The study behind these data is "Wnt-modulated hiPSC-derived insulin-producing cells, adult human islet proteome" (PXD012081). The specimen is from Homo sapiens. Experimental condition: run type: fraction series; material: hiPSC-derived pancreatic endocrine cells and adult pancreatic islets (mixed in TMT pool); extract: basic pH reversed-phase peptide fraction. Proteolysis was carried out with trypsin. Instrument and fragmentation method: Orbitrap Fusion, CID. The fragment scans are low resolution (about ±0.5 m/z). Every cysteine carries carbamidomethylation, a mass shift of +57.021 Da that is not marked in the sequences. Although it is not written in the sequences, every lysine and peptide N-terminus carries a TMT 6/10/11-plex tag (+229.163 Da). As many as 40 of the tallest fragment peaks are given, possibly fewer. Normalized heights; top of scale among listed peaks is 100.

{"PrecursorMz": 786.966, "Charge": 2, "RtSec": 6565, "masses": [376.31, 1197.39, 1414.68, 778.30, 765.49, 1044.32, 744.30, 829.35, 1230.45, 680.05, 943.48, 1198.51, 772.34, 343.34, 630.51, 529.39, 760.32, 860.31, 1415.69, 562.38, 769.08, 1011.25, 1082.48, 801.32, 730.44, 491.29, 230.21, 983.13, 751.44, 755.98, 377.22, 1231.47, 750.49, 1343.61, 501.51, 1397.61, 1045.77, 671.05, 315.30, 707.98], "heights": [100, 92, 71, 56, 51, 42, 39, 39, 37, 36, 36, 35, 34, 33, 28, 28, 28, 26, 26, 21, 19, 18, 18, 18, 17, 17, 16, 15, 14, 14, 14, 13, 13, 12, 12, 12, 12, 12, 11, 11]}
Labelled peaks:
ion	m/z
y1	376.31
y2	491.29
y3	562.38
y5	772.34
y6	829.35
y7	943.48
y8	1044.32
y9	1230.45
b1	343.34
b2	529.39
b3	630.51
b4	744.30
b5	801.32
b7	1011.25
b8	1082.48
b9	1197.39
a1	315.30
precursor-H2O^2	778.30
y1 13C	377.22
b9 13C	1198.51
y9 13C	1231.47
Match: LWTNGPIADK (very likely, 90%)
Mods: only the fixed ones
Bonds covered: 8 of 9
From protein: Chymotrypsin-C (CTRC, Q99895)
Taxon: Homo sapiens
Measured neutral mass: 1571.917 Da